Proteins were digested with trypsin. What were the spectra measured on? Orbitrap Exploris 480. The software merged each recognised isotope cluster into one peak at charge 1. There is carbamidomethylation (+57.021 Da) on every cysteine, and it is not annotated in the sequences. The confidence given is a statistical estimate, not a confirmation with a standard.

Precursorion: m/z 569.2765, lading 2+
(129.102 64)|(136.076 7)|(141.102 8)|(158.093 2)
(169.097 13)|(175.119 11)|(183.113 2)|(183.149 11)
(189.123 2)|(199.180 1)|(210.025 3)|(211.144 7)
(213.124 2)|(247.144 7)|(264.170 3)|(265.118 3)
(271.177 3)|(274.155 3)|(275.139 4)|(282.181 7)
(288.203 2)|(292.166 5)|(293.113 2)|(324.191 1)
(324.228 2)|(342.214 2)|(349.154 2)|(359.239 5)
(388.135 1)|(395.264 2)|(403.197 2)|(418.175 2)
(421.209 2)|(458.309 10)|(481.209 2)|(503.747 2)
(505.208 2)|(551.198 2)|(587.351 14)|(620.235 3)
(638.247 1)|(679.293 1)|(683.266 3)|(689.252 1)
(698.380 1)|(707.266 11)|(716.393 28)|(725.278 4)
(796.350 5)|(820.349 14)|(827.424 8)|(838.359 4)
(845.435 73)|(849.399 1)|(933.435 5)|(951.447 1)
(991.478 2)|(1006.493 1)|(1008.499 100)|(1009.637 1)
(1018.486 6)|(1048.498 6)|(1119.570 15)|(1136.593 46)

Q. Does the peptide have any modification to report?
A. Yes, it has deamidation on Q3.

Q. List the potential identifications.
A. EYQ(+0.98)EDLALR
How sure: very high, 99%
Close rivals: -

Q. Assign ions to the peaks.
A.
y(8)	1008.50
y(7)	845.44
y(6)	716.39
y(5)	587.35
y(1)	175.12
y(7)-18	827.42
imm Y	136.08
y(3)	359.24
y(2)-17	271.18
a(2)	265.12
y(3)-17	342.21
b(2)	293.11
y(2)	288.20
y(8)-17	991.48
b(4)	551.20
y(1)-17	158.09
y(6)-18	698.38

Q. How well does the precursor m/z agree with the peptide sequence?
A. The calculated m/z comes out at 569.2748, for an error of +3.1 ppm.

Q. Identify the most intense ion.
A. For m/z 1008.499, the assignment is y(8): the last 8 residues (YQEDLALR), charge 1+.